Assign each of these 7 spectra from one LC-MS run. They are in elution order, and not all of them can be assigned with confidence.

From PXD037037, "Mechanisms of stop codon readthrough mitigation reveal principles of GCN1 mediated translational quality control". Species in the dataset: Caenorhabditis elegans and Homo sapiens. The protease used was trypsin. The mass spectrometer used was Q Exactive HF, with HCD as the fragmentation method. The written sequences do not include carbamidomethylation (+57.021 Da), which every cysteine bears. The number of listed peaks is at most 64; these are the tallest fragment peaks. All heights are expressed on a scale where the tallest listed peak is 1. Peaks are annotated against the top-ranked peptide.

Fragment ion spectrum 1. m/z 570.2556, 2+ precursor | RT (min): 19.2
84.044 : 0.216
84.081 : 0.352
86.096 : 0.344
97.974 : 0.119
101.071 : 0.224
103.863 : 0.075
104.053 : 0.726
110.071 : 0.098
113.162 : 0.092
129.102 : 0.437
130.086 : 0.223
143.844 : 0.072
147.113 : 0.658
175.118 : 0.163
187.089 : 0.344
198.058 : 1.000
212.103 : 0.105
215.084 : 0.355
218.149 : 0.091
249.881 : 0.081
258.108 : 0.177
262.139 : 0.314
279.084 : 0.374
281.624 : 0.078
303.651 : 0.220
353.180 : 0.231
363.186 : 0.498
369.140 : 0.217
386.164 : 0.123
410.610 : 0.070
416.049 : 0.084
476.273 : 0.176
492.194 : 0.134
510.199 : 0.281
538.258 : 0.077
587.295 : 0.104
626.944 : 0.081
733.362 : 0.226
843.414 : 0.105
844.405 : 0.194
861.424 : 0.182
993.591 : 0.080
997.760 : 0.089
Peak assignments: 147.11 is y1 +K, 262.14 is y2 +D, 363.19 is y3 +T, 476.27 is y4 +I, 733.36 is y6 +EQ, 861.42 is y7 +Q, 279.08 is b2 +M[+15.9949]M, 129.10 is y1-H2O, 130.09 is y1-NH3, 587.30 is y5-NH3, 843.41 is y7-H2O, 844.41 is y7-NH3, 215.08 is b2-CH4SO, 538.26 is precursor-CH4SO++, 258.11 is int QE, 386.16 is int QEQ, 84.04 is imm E-H2O, 84.08 is imm K-NH3, 86.10 is imm L/I, 101.07 is imm Q, 104.05 is imm M
Assignment: M[+15.9949]MQEQITDK
Certainty: possible
Also possible: MM[+15.9949]QEQITDK (possible)

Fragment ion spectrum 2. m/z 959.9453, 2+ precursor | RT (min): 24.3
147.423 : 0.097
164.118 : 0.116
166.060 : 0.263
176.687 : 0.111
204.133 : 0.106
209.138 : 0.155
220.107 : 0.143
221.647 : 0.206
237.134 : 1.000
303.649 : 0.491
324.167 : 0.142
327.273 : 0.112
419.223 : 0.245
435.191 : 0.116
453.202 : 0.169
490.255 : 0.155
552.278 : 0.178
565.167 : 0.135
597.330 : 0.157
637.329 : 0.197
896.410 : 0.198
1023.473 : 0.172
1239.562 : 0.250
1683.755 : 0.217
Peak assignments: 204.13 is y2 +GK, 419.22 is y4 +SQ, 490.26 is y5 +A, 637.33 is y6 +F, 1023.47 is y10, 1239.56 is y12 +TD, 237.13 is b2 +VH, 324.17 is b3 +S, 453.20 is b4 +E, 552.28 is b5 +V, 896.41 is b8 +QTD, 435.19 is b4-H2O, 209.14 is a2
Assignment: VHSEVQTDGNSQFASQGK
Certainty: confident

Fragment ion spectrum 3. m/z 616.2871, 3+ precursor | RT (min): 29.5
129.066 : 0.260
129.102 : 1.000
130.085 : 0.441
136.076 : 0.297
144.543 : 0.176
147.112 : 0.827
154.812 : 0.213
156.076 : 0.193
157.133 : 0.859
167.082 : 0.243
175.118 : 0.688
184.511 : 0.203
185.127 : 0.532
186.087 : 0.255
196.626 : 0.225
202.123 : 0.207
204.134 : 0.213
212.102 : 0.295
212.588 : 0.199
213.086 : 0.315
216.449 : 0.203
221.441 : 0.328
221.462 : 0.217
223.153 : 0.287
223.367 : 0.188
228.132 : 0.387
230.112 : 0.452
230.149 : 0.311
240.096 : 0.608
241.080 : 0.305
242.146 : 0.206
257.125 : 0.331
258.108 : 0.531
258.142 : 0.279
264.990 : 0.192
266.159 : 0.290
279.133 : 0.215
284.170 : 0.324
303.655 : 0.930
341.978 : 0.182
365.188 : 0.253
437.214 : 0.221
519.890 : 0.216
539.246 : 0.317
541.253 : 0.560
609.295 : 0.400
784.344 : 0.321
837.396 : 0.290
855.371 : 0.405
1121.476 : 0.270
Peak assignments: 147.11 is y1 +K, 284.17 is y2 +H, 541.25 is y4 +PC, 784.34 is y6 +EN, 855.37 is y7 +A, 1121.48 is y9 +EH, 258.11 is b2 +QE, 129.10 is y1-H2O, 130.09 is y1-NH3, 266.16 is y2-H2O, 240.10 is b2-H2O, 241.08 is b2-NH3, 539.25 is b5-NH3, 609.30 is b6-H2O, 230.11 is a2, 257.13 is int NAA, 437.21 is int AVEH
Assignment: QEINAAVEHAENPCHK
Certainty: probable

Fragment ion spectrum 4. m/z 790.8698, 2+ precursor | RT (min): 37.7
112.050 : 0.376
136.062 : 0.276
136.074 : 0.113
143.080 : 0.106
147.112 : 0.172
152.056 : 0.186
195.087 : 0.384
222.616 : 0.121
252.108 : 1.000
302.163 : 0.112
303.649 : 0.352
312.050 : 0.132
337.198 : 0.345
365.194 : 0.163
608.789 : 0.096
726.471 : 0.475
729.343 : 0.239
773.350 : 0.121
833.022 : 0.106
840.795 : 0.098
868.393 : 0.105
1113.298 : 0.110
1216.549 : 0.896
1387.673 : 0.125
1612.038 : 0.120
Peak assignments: 729.34 is y6, 1216.55 is y10, 195.09 is b2 +GH, 252.11 is b3 +G, 365.19 is b4 +I, 337.20 is a4
Assignment: GHGIPFQDGHSCLR
Certainty: probable

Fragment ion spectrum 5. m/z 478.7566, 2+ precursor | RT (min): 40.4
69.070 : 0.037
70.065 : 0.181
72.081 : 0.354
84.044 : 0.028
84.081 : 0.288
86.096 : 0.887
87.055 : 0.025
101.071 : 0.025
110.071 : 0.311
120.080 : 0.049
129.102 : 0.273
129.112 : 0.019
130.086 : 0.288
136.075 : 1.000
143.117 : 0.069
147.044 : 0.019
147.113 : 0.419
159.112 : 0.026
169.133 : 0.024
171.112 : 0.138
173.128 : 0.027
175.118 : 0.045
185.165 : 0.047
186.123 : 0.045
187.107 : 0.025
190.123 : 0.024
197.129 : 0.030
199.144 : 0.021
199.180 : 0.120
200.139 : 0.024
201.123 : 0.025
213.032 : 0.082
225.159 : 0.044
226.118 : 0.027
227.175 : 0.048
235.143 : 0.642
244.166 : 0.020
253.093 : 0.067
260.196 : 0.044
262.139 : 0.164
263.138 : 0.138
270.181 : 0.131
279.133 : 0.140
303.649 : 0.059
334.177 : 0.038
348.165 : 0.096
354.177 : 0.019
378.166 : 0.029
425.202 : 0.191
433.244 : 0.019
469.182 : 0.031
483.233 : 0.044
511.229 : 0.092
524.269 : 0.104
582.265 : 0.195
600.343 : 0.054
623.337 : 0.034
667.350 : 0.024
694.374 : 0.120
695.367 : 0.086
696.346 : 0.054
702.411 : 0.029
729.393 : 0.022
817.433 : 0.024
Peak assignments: 147.11 is y1 +K, 262.14 is y2 +D, 694.37 is y6, 263.14 is b2 +YV, 129.10 is y1-H2O, 130.09 is y1-NH3, 235.14 is a2, 433.24 is int GYVL, 72.08 is imm V, 84.08 is imm K-NH3, 86.10 is imm L/I, 136.08 is imm Y
Assignment: YVGYVLDK
Certainty: probable

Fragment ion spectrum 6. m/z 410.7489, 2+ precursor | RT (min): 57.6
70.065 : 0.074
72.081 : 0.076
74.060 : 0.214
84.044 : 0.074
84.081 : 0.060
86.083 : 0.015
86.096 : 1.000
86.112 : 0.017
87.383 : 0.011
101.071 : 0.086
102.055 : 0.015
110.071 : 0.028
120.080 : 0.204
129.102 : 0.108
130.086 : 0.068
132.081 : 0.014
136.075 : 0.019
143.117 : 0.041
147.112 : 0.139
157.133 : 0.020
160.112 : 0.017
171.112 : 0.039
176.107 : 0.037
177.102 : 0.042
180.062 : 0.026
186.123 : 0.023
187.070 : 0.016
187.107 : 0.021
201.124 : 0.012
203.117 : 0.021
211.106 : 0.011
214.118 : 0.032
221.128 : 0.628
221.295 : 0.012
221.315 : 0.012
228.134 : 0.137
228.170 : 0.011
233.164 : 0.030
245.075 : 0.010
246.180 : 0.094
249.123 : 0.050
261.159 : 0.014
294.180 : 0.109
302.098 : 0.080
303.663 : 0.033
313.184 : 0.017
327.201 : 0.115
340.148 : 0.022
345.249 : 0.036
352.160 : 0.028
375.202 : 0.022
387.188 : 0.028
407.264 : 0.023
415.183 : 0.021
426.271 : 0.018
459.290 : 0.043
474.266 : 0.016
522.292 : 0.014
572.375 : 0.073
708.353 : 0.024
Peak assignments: 147.11 is y1 +K, 246.18 is y2 +V, 345.25 is y3 +V, 459.29 is y4 +N, 572.38 is y5 +I, 249.12 is b2 +TF, 129.10 is y1-H2O, 130.09 is y1-NH3, 228.17 is y2-H2O, 74.06 is a1, 221.13 is a2, 186.12 is int NV-CO, 214.12 is int NV, 228.13 is int IN, 233.16 is int FI-CO, 261.16 is int FI, 313.18 is int NVV, 327.20 is int INV, 375.20 is int FIN, 426.27 is int INVV, 474.27 is int FINV, 72.08 is imm V, 84.08 is imm K-NH3, 86.10 is imm L/I, 120.08 is imm F
Assignment: TFINVVK
Certainty: confident
Further peaks fit a co-eluting peptide: LGEDIFK, 2+, precursor 411.22. Ions: 171.11 is b2, 294.18 is y2, 407.26 is y3, 415.18 is b4, 522.29 is y4, 708.35 is y6

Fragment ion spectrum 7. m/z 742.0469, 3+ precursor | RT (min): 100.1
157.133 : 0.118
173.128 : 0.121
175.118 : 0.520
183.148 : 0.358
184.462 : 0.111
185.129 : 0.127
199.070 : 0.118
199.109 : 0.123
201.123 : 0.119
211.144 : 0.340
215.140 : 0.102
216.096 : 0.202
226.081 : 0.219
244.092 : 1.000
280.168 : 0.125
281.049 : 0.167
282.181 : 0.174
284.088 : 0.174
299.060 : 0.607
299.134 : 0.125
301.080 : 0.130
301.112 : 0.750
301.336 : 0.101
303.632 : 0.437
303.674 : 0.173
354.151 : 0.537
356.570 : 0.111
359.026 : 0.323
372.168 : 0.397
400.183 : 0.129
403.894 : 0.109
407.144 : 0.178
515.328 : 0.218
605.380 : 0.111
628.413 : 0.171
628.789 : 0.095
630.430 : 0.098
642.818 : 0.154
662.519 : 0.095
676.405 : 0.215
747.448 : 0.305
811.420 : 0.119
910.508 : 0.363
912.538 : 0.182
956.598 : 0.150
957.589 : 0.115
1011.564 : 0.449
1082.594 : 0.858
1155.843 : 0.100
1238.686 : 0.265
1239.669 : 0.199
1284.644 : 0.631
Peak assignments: 175.12 is y1 +R, 515.33 is y4 +LNL, 628.41 is y5 +L, 912.54 is y7 +FH, 1284.64 is y10 +PCD, 642.82 is y10++, 372.17 is b3 +SFH, 354.15 is b3-H2O, 282.18 is int PLA
Assignment: SFHPLASSLPCDFHLLNLR
Certainty: probable
Further peaks fit a co-eluting peptide: NEGVATYAAAVLFR, 2+, precursor 741.39. Ions: 244.09 is b2, 301.11 is b3, 400.18 is b4, 605.38 is y5, 747.45 is y7, 910.51 is y8, 1011.56 is y9, 1082.59 is y10, 1238.69 is y12